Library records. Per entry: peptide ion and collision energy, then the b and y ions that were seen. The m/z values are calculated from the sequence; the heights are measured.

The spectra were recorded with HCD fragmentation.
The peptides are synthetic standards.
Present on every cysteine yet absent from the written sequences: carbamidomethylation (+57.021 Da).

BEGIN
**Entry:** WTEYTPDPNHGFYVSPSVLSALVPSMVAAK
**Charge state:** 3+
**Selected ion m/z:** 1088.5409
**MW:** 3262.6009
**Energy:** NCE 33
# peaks
[147.113, 194] = y1
[218.150, 117] = y2
[288.134, 110] = b2
[388.255, 116] = y4
[417.177, 182] = b3
[519.296, 87] = y5
[703.381, 1000] = y7
[802.449, 285] = y8
[915.533, 106] = y9
[1073.602, 246] = y11
[1707.744, 103] = b14
END

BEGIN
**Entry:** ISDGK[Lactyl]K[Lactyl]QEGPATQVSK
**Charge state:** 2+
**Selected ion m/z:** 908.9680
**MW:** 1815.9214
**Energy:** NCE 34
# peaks
[147.113, 219] = y1
[234.145, 619] = y2
[333.213, 342] = y3
[373.172, 340] = b4
[461.272, 302] = y4
[562.320, 368] = y5
[573.288, 262] = b5
[622.828, 84] = y11²⁺
[633.357, 49] = y6
[730.409, 477] = y7
[773.404, 121] = b6
[787.431, 1000] = y8
[901.463, 70] = b7
[916.473, 615] = y9
[1030.505, 63] = b8
[1044.532, 369] = y10
[1244.648, 589] = y11
[1444.764, 50] = y12
[1501.786, 106] = y13
END

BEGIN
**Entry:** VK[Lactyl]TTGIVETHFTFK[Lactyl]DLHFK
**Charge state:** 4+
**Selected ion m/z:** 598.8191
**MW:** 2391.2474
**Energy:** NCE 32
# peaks
[147.113, 252] = y1
[201.123, 180] = b3²⁺
[272.666, 158] = y4²⁺
[280.158, 14] = b5²⁺
[294.181, 521] = y2
[300.192, 1000] = b2
[401.239, 315] = b3
[430.237, 101] = y6²⁺
[431.240, 371] = y3
[464.575, 43] = y10³⁺
[498.258, 78] = y11³⁺
[503.771, 44] = y7²⁺
[544.324, 313] = y4
[554.295, 40] = y8²⁺
[559.309, 387] = b5
[569.809, 32] = b10²⁺
[574.295, 138] = y13³⁺
[611.989, 10] = y14³⁺
[627.830, 55] = y9²⁺
[643.343, 71] = b11²⁺
[659.351, 443] = y5
[664.679, 20] = y16³⁺
[672.393, 215] = b6
[696.359, 424] = y10²⁺
[698.362, 21] = y17³⁺
[700.365, 20] = b17³⁺
[746.883, 313] = y11²⁺
[749.388, 5] = b18³⁺
[765.067, 25] = y18³⁺
[771.461, 21] = b7
[811.404, 403] = y12²⁺
[859.467, 190] = y6
[860.938, 632] = y13²⁺
[900.504, 3] = b8
[917.480, 122] = y14²⁺
[924.973, 44] = b15²⁺
[945.991, 530] = y15²⁺
[996.515, 134] = y16²⁺
[1001.551, 6] = b9
[1006.536, 184] = y7
[1047.039, 29] = y17²⁺
[1107.583, 337] = y8
[1254.652, 265] = y9
[1391.711, 71] = y10
[1492.758, 24] = y11
[1533.795, 4] = b13
[1621.801, 13] = y12
END

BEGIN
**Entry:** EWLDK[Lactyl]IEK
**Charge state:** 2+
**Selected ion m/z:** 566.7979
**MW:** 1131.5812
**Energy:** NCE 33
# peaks
[147.113, 194] = y1
[276.155, 212] = y2
[316.129, 93] = b2
[389.239, 211] = y3
[409.237, 95] = y6²⁺
[589.356, 341] = y4
[704.383, 1000] = y5
[817.467, 873] = y6
[1003.546, 48] = y7
END

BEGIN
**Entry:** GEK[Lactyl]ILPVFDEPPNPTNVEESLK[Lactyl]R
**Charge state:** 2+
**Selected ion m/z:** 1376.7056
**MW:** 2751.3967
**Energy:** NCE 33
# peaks
[175.119, 54] = y1
[187.071, 30] = b2
[375.235, 46] = y2
[387.187, 1000] = b3
[488.319, 26] = y3
[500.271, 305] = b4
[575.351, 112] = y4
[613.356, 62] = b5
[704.394, 78] = y5
[710.408, 14] = b6
[728.376, 20] = y12²⁺
[776.902, 309] = y13²⁺
[809.477, 13] = b7
[833.436, 92] = y6
[932.505, 66] = y7
[1046.548, 43] = y8
[1070.531, 16] = y18²⁺
[1147.595, 25] = y9
[1244.648, 343] = y10
[1358.691, 45] = y11
[1455.744, 146] = y12
[1552.797, 729] = y13
[1681.839, 134] = y14
[1796.866, 65] = y15
[1943.935, 53] = y16
END

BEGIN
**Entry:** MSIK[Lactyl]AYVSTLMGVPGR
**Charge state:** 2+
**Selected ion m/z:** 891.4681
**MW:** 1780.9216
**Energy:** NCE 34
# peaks
[175.119, 177] = y1
[219.080, 126] = b2
[232.140, 30] = y2
[329.193, 843] = y3
[332.164, 52] = b3
[428.262, 61] = y4
[485.283, 212] = y5
[532.280, 89] = b4
[603.317, 66] = b5
[616.324, 191] = y6
[729.408, 116] = y7
[766.380, 47] = b6
[830.455, 173] = y8
[865.449, 23] = b7
[917.487, 829] = y9
[1016.556, 610] = y10
[1179.619, 922] = y11
[1250.656, 1000] = y12
[1450.772, 317] = y13
[1563.856, 35] = y14
END

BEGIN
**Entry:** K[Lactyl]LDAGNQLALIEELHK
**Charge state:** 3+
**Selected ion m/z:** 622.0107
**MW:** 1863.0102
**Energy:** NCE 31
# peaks
[147.113, 437] = y1
[279.150, 208] = b5²⁺
[284.172, 471] = y2
[314.207, 141] = b2
[328.174, 34] = y5²⁺
[336.172, 367] = b6²⁺
[384.716, 78] = y6²⁺
[397.256, 161] = y3
[400.201, 341] = b7²⁺
[429.234, 159] = b3
[441.258, 29] = y7²⁺
[456.743, 233] = b8²⁺
[476.777, 38] = y8²⁺
[492.261, 125] = b9²⁺
[500.271, 269] = b4
[526.298, 186] = y4
[548.803, 32] = b10²⁺
[557.293, 303] = b5
[655.341, 708] = y5
[669.867, 9] = b12²⁺
[671.336, 199] = b6
[734.388, 70] = b13²⁺
[768.425, 588] = y6
[775.912, 24] = y14²⁺
[799.394, 537] = b7
[859.460, 42] = b15²⁺
[881.509, 478] = y7
[912.479, 5] = b8
[952.546, 1000] = y8
[983.516, 78] = b9
[1065.630, 148] = y9
[1096.600, 31] = b10
[1193.689, 23] = y10
END

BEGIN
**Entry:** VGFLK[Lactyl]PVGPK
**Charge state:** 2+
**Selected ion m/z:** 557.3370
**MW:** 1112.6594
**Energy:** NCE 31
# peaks
[147.113, 290] = y1
[157.097, 216] = b2
[244.166, 109] = y2
[249.158, 39] = y5²⁺
[301.187, 293] = y3
[304.166, 378] = b3
[349.216, 33] = y6²⁺
[357.713, 1] = b6²⁺
[400.255, 19] = y4
[405.758, 278] = y7²⁺
[417.250, 72] = b4
[479.292, 242] = y8²⁺
[484.284, 5] = b9²⁺
[497.308, 1000] = y5
[617.366, 23] = b5
[697.424, 797] = y6
[714.419, 29] = b6
[810.508, 549] = y7
[813.487, 3] = b7
[957.577, 146] = y8
[1014.598, 398] = y9
END

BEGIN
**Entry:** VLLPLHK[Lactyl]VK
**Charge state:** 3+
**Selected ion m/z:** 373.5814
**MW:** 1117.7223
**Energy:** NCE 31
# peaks
[147.113, 125] = y1
[213.160, 109] = b2
[246.181, 17] = y2
[292.182, 82] = y4²⁺
[326.244, 1] = b3
[348.724, 44] = y5²⁺
[397.250, 1000] = y6²⁺
[446.297, 167] = y3
[453.792, 369] = y7²⁺
[510.334, 31] = y8²⁺
[583.356, 326] = y4
[696.440, 145] = y5
[793.493, 341] = y6
[873.556, 4] = b7
[906.577, 2] = y7
END

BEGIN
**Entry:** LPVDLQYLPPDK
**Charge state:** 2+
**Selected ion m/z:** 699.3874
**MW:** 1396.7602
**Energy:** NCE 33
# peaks
[147.113, 155] = y1
[211.144, 138] = b2
[262.140, 45] = y2
[310.213, 25] = b3
[359.193, 167] = y3
[425.239, 140] = b4
[456.245, 1000] = y4
[538.324, 15] = b5
[569.329, 73] = y5
[642.845, 78] = y11²⁺
[666.382, 41] = b6
[732.393, 66] = y6
[829.445, 94] = b7
[860.451, 58] = y7
[942.529, 21] = b8
[973.535, 52] = y8
[1088.562, 144] = y9
[1187.631, 94] = y10
[1284.683, 26] = y11
END

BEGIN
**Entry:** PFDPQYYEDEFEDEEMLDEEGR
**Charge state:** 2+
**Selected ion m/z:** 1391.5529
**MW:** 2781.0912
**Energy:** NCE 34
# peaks
[175.119, 299] = y1
[232.140, 376] = y2
[245.128, 168] = b2
[360.155, 1000] = b3
[361.183, 375] = y3
[457.208, 126] = b4
[490.226, 804] = y4
[585.267, 236] = b5
[605.253, 374] = y5
[718.337, 189] = y6
[748.330, 153] = b6
[849.377, 256] = y7
[911.393, 86] = b7
[978.420, 229] = y8
[1107.462, 521] = y9
[1222.489, 241] = y10
[1351.532, 281] = y11
[1498.600, 230] = y12
[1627.643, 118] = y13
[1742.670, 157] = y14
[1871.712, 133] = y15
END

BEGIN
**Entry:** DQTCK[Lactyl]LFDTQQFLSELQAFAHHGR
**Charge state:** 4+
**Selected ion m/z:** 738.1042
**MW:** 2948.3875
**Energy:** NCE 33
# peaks
[175.119, 158] = y1
[232.140, 513] = y2
[244.093, 628] = b2
[289.151, 20] = y5²⁺
[345.140, 317] = b3
[362.686, 27] = y6²⁺
[369.199, 756] = y3
[398.204, 87] = y7²⁺
[409.689, 33] = b6²⁺
[462.233, 116] = y8²⁺
[506.258, 664] = y4
[518.775, 309] = y9²⁺
[577.295, 663] = y5
[583.297, 209] = y10²⁺
[626.813, 993] = y11²⁺
[683.355, 865] = y12²⁺
[724.364, 809] = y6
[756.889, 851] = y13²⁺
[795.401, 1000] = y7
[820.918, 440] = y14²⁺
[884.948, 97] = y15²⁺
[923.459, 885] = y8
[935.471, 109] = y16²⁺
[945.461, 58] = y23³⁺
[965.440, 23] = b7
[992.985, 205] = y17²⁺
[1013.975, 72] = b16²⁺
[1036.544, 483] = y9
[1066.519, 134] = y18²⁺
[1078.004, 46] = b17²⁺
[1123.061, 34] = y19²⁺
[1165.586, 242] = y10
[1252.618, 724] = y11
[1365.702, 286] = y12
[1512.771, 102] = y13
[1640.829, 33] = y14
END